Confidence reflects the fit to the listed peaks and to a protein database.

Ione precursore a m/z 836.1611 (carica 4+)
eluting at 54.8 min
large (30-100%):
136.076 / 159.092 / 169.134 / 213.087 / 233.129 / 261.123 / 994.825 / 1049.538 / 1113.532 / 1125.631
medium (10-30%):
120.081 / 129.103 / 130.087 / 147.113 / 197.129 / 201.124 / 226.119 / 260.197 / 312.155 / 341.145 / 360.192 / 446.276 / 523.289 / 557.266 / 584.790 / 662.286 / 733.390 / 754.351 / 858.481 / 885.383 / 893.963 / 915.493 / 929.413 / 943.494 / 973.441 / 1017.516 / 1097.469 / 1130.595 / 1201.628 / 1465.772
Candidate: YPVPVRDDGNMPDVPSHPQDPLGPSLDWLK
Estimated probability: 0.90
Modified residues: none | Formula: C150H225N39O46S | Calculated monoisotopic mass: 3340.6187 Da | Bond coverage: 13 of 29 | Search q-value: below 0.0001 | Source protein: NADH dehydrogenase [ubiquinone] 1 alpha subcomplex subunit 3 (Ndufa3, Q9CQ91) | Cleavage: one end was not made by the enzyme | Order taken from the database: Y1-P2, P4-N10, P12-D13, P15-H17, P18-D20, P21-L22, P24-D27
Interpreted peaks:
b2+	261.123
imm. Y	136.076
a2+	233.129
int. PV-CO	169.134
y10+	1125.631
imm. W	159.092
y19++	1049.538
y27+++	994.825
int. PD	213.087
b10+	1113.532
int. PV	197.129
y17++	943.494
y16++	893.963
b3+	360.192
y3+	446.276
y13+	1465.772
y1-H2O+	129.103
y1+	147.113
b10++	557.266
y8+	915.493
int. PQD	341.145
y2+	260.197
y13++	733.390
int. PDV	312.155
int. PQ	226.119
y7+	858.481
int. PSHPQD	662.286
y1-NH3+	130.087
int. SL	201.124

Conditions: Sampled organism(s): Mus musculus. Sample details: material: kidney mitochondrial membranes; genotype: wild type; health: healthy; time: age 4-5 weeks. Proteins were subjected to digestion with trypsin. How were the spectra acquired? On Q Exactive HF, using HCD.